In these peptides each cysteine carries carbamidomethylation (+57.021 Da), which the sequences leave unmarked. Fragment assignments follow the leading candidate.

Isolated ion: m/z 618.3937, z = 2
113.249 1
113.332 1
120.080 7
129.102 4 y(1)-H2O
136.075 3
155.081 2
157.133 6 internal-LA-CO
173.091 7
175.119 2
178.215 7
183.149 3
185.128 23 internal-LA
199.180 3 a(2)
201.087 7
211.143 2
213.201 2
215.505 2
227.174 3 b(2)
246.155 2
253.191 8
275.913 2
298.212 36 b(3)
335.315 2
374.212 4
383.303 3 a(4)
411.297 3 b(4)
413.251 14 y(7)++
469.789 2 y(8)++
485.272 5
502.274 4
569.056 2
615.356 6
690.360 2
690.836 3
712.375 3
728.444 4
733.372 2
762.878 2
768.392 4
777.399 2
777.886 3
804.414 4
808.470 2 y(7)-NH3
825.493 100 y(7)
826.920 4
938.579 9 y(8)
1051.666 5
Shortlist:
1. LLALVKHVQSK 0.90
Elemental formula: C57H102N16O14
Precursor error: -2.7 ppm
Intensity explained: 64%
Backbone bonds with an ion: 3 of 10
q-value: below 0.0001
Source protein: UBX domain-containing protein 7 (UBXN7, O94888)
Organism: Homo sapiens
Precursor neutral mass: 1234.773 Da

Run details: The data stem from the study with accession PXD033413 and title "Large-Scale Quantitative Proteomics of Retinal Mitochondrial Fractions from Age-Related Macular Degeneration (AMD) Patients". Sample species: Homo sapiens. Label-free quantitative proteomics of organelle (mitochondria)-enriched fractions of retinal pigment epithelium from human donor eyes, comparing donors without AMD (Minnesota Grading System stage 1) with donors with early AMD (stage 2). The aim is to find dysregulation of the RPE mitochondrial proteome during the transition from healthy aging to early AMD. Experimental condition: material: retinal pigment epithelium, organelle-enriched fraction; clinical group: no AMD (Minnesota Grading System stage 1). Protein cleavage by trypsin. Instrument = Orbitrap Fusion Lumos.